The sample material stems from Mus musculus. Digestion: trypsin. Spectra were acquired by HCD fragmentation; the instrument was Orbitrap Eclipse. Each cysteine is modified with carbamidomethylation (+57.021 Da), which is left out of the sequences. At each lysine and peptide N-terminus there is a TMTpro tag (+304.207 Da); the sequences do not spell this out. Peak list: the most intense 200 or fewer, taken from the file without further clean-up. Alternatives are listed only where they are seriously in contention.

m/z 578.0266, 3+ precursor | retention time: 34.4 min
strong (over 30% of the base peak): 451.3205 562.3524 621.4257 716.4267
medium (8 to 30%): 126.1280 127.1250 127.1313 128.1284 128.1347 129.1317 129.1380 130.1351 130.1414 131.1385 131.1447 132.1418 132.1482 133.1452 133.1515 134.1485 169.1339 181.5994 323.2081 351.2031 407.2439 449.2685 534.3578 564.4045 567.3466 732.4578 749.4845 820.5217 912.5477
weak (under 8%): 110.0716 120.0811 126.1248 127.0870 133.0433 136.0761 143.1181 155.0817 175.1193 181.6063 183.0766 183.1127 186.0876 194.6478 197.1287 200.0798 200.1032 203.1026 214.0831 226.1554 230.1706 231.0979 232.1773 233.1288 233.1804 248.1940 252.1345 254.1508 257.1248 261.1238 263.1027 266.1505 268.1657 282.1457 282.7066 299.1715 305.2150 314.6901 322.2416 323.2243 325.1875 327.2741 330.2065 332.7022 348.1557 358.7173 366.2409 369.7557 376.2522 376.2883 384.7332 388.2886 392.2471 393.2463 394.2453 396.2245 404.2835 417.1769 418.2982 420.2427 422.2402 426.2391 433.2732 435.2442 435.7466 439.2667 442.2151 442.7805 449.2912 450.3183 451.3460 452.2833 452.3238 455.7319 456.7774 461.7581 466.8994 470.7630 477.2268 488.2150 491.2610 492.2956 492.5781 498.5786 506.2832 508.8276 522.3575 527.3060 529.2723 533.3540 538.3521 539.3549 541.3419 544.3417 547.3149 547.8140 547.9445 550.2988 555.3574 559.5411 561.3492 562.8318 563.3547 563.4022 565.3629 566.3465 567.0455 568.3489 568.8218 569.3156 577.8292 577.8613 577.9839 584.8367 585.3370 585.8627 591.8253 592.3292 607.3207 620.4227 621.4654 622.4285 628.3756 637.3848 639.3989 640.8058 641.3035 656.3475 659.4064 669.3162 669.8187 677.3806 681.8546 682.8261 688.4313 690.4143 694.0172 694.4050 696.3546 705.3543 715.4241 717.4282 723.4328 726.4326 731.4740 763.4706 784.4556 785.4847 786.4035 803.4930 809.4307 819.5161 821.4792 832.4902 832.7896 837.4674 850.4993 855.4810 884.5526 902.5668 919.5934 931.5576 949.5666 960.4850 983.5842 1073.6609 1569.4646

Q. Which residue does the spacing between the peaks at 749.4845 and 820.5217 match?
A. It works out to 71.0372, which fits alanine (A) (residue mass 71.0371).

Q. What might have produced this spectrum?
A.
- SGLPGPVAQGLK - 99%

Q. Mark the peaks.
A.
y1	451.3205
y2	564.4045
y2(2+)	282.7066
y3	621.4257
y4	749.4845
y5	820.5217
y6	919.5934
y7(2+)	508.8276
y8	1073.6609
y9(2+)	585.8627
b1	392.2471
b2	449.2685
b3	562.3524
b4	659.4064
b5	716.4267
b7	912.5477
b8	983.5842
y4-H2O	731.4740
y4-NH3	732.4578
y5-NH3	803.4930
y6-NH3	902.5668
b3-H2O	544.3417
a3	534.3578
a5	688.4313
a7	884.5526
int. PG-CO	127.0870
int. PG	155.0817
int. PV-CO	169.1339
int. QG	186.0876
int. PV	197.1287
int. AQ	200.1032
int. PGP	252.1345
int. GPV	254.1508
int. AQG	257.1248
int. GLP	268.1657
int. VAQ	299.1715
int. GLPG	325.1875
int. PGPV	351.2031
int. PVAQ	396.2245
int. PGPVA	422.2402
int. PGPVAQ	550.2988
whole tag	305.2150
reporter ion	126.1248
reporter ion	126.1280
reporter ion	127.1250
reporter ion	127.1313
reporter ion	128.1284
reporter ion	128.1347
reporter ion	129.1317
reporter ion	129.1380
reporter ion	130.1351
reporter ion	130.1414
reporter ion	131.1385
reporter ion	131.1447
reporter ion	132.1418
reporter ion	132.1482
reporter ion	133.1452
reporter ion	133.1515
reporter ion	134.1485
y1 iso1	452.3238
b3 iso1	563.3547
y3 iso1	622.4285
b5 iso1	717.4282

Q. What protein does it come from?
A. Importin-9 (Ipo9, Q91YE6), residues 11 to 22.

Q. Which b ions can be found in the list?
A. b1, b2, b3, b4, b5, b7 and b8.

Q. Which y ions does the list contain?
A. y1, y2, y3, y4, y5, y6, y7, y8 and y9.